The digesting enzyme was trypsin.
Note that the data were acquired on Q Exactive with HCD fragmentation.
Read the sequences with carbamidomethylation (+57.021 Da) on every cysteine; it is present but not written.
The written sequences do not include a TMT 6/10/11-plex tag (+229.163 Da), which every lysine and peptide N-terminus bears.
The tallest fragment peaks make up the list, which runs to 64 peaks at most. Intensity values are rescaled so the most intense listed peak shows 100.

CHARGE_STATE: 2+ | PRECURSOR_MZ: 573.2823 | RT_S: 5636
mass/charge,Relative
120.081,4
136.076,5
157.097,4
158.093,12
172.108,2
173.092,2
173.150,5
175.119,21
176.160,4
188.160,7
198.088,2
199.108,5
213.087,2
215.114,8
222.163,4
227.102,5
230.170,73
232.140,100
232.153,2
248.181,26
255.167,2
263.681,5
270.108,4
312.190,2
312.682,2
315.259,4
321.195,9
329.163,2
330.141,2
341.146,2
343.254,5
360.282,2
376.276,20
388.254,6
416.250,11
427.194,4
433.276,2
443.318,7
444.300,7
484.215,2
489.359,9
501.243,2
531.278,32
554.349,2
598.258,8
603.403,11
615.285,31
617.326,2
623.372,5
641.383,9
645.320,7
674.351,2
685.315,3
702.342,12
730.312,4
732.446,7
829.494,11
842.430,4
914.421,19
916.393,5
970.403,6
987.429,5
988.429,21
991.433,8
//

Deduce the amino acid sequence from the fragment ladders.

Charge 2+ and m/z 573.2823 put the neutral mass of the precursor at 1144.550 Da.

y-ion ladder, read starting at the C-terminus, from H2O plus a proton (19.018):
y1 175.119: +156.101 = R
y2 232.140: +57.021 = G
y ion 501.243: +269.103 = a gap (residues unknown)
y ion 615.285: +114.042 = N
y ion 730.312: +115.027 = D
Mass difference, last y ion to MH+: 415.25 = W with the terminal +229.16

b ions: N-terminus first, starting mass one proton (1.007):
b1 416.250: +415.243 = W with the terminal +229.16
b2 531.278: +115.028 = D
b3 645.320: +114.042 = N
b4 702.342: +57.022 = G
b6 914.421: +212.079 = a gap consistent with D + P
Last b -> MH+ - H2O (whole peptide): 213.13 = a gap consistent with G + R, or N + V

Partial sequence: WDNG<gap 212.079>GR.

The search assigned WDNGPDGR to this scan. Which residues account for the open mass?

The gap of 212.079 is PD, calculated 212.080.
Its calculated mass is 1144.546 Da, and the precursor gives 1144.550.

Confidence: secure, 99%
Matched peaks:
y1	175.12
y2	232.14
y5	501.24
y6	615.29
y7	730.31
b1	416.25
b2	531.28
b3	645.32
b4	702.34
b6	914.42
y1-NH3	158.09
y2-NH3	215.11
y3-NH3	330.14
y4-NH3	427.19
y5-NH3	484.22
y6-NH3	598.26
b4-NH3	685.32
a1	388.25
a3	617.33
a4	674.35
int PD	213.09
int GPD	270.11
cleaved tag	230.17